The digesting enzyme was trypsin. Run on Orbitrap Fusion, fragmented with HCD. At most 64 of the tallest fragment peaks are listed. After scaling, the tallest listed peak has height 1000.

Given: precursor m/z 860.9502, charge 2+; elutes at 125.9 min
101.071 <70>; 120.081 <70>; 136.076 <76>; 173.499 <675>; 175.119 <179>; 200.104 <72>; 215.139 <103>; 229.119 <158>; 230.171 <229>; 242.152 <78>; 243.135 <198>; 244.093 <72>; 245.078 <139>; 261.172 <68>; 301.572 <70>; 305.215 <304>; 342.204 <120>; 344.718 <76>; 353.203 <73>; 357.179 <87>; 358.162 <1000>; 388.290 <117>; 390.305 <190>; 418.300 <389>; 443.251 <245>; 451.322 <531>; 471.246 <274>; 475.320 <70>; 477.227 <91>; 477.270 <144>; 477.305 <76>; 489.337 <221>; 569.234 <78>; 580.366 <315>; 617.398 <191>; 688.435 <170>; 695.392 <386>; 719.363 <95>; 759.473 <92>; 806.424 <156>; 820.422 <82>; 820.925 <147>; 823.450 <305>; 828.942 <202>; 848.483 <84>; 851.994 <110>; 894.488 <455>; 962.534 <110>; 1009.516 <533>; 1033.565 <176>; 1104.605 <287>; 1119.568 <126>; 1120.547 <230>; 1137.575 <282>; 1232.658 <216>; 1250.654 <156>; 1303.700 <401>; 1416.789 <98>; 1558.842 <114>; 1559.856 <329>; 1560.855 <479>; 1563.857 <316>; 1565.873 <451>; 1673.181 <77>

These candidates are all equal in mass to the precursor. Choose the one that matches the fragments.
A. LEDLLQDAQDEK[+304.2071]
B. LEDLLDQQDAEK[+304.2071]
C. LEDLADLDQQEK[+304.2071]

A, i.e. LEDLLQDAQDEK[+304.2071]. Ion matches (b and y): 11 for A, 8 for B and 6 for C.

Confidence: high, 99%
Ions assigned:
Imm-Q	101.071
a2	215.139
b2	243.135
tag ion	305.215
int. DLL	342.204
int. LQD	357.179
b3	358.162
a4	443.251
y1	451.322
b4	471.246
y2	580.366
y3	695.392
y4-NH3	806.424
y4	823.450
y5	894.488
y6	1009.516
y7-H2O	1119.568
y7-NH3	1120.547
y7	1137.575
y8-H2O	1232.658
y8	1250.654